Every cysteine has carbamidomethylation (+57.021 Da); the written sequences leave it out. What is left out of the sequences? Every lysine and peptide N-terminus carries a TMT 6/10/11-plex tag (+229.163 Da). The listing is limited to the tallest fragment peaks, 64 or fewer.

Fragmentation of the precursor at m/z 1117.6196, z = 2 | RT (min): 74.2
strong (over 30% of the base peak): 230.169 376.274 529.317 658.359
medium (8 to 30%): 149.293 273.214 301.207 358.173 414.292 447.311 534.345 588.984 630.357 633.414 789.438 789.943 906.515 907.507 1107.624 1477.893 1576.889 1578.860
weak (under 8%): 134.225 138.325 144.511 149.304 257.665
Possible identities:
#1 ALDEPPYLTVGTDVSAK | confident
PTMs: only the fixed ones | Molecular formula: C95[13C]8H166N20[15N]2O32 | Precursor mass error: -0.1 ppm | Share of listed intensity explained: 74% | Bonds covered: 9 of 16 | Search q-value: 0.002
Assignments:
| m/z | ion |
|---|---|
| 376.274 | y1 |
| 447.311 | y2 |
| 534.345 | y3 |
| 633.414 | y4 |
| 906.515 | y7 |
| 1576.889 | y13 |
| 301.207 | b1 |
| 414.292 | b2 |
| 529.317 | b3 |
| 658.359 | b4 |
| 273.214 | a1 |
| 358.173 | PPY internal |
| 230.169 | tag ion |

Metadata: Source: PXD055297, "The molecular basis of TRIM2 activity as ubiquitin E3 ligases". Species listed for the study: Homo sapiens and Mus musculus. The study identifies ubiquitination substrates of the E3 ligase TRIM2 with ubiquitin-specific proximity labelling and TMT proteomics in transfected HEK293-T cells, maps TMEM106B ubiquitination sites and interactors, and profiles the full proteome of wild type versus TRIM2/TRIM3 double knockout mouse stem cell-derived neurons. Sample details: method: TMT isobaric labelling, high pH reversed-phase fractionation, nanoLC-MS/MS DDA; fraction: fraction 11. The proteins were cleaved with trypsin. The peptide ions were fragmented by HCD.